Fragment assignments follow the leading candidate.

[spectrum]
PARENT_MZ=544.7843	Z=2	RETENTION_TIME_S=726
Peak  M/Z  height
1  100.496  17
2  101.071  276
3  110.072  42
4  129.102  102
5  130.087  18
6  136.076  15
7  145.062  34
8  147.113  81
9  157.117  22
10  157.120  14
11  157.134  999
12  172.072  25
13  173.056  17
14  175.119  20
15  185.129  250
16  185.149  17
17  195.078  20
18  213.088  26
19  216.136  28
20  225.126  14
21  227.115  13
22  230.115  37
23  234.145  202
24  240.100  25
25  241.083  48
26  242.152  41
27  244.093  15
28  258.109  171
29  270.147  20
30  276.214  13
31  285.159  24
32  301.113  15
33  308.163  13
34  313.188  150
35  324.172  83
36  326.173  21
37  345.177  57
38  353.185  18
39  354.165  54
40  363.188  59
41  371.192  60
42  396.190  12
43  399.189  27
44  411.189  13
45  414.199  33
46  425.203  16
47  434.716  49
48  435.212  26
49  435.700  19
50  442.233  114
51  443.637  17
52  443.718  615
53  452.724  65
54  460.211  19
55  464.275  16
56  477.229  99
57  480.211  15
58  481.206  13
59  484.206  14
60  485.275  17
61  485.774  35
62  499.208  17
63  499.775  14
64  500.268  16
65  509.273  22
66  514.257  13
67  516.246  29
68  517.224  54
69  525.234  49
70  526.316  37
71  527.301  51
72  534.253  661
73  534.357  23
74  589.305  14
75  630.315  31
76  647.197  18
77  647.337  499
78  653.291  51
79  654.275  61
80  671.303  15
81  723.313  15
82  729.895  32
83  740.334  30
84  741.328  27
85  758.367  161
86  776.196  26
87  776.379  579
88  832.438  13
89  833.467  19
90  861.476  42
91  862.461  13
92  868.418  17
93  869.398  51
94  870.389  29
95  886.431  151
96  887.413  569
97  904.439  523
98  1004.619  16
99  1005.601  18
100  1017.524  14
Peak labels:
101.071,immonium Q
129.102,y(1)-H2O
130.087,y(1)-NH3
147.113,y(1)
157.134,a(2)
172.072,int GN
185.129,b(2)
216.136,y(2)-H2O
230.115,int QE-CO
234.145,y(2)
240.100,int QE-H2O
242.152,int IQ
244.093,int NE
258.109,int QE
285.159,int LGN
301.113,int GNE
313.188,b(3)
324.172,y(6)^2
345.177,y(3)-H2O
353.185,int IQE-H2O
363.188,y(3)
371.192,int IQE
414.199,int ELGN
425.203,b(4)-NH3
442.233,b(4)
443.718,y(8)-H2O^2
452.724,y(8)^2
477.229,y(4)
516.246,y(5)-H2O
517.224,y(5)-NH3
534.253,y(5)
630.315,y(6)-NH3
647.337,y(6)
758.367,y(7)-H2O
776.379,y(7)
886.431,y(8)-H2O
887.413,y(8)-NH3
904.439,y(8)
1017.524,y(9)
First choice: AIQELGNESK
Confidence: very high, 99%
Mods: none
Molecular formula: C45H77N13O18
Calculated monoisotopic mass: 1087.5510 Da
Precursor error: +2.8 ppm
Share of listed intensity explained: 82%
Bonds covered: 9 of 9
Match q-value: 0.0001
Protein: Methyl-accepting chemotaxis protein (MCP) (MMP0929, Q6LYQ9)

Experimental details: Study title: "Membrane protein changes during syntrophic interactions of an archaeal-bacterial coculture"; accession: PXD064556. The study's record names Nitratidesulfovibrio vulgaris str. Hildenborough and Methanococcus maripaludis S2. Conditions of this sample: treatment: monoculture; material: whole cells; medium: CCMA medium, anaerobic, 37 °C; time: stationary phase. The proteins underwent trypsin digestion. The instrument was Orbitrap Exploris 480, and the fragmentation method was HCD.